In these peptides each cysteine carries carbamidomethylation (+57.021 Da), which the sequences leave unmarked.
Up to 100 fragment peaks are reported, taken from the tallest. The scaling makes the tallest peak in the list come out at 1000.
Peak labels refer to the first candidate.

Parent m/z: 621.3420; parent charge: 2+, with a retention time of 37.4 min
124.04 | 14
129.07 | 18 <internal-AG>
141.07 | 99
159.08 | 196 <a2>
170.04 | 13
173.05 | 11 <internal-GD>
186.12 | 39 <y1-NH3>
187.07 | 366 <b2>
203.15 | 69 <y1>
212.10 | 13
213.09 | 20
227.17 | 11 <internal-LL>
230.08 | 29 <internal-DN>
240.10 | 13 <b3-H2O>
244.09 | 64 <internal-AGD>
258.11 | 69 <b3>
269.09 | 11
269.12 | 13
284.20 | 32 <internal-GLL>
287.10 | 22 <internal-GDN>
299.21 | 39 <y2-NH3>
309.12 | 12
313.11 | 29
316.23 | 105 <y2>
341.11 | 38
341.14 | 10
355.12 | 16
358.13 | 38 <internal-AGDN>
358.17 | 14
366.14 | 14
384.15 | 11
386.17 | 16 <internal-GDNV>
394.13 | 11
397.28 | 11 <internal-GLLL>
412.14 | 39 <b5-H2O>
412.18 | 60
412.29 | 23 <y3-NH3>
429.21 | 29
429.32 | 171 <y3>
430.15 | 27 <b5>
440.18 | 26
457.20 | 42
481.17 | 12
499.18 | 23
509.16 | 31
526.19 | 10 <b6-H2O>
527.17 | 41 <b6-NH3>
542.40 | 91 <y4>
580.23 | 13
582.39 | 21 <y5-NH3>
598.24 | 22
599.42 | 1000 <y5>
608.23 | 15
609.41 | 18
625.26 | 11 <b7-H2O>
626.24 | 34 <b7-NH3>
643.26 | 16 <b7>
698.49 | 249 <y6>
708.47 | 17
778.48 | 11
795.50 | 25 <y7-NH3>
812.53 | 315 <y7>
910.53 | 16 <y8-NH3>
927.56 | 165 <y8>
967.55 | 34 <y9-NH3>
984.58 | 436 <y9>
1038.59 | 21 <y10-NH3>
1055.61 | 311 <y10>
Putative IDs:
* GEAGDNVGLLLR(+28.03) - 90%
Chemical formula: C53H92N16O18
Mass error: -6.5 ppm
Share of listed intensity explained: 86%
Bond coverage: 10 of 11
Taxon: Flavobacterium johnsoniae
Neutral mass: 1240.669 Da

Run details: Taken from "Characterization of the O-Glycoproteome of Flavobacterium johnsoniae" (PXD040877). The material is from Flavobacterium johnsoniae UW101. Recorded for this sample: strain: UW101; material: soluble fraction; extract: SDS-PAGE gel bands, trypsin digest. Proteins were subjected to digestion with trypsin. Mass spectrometer used: Orbitrap Fusion Lumos.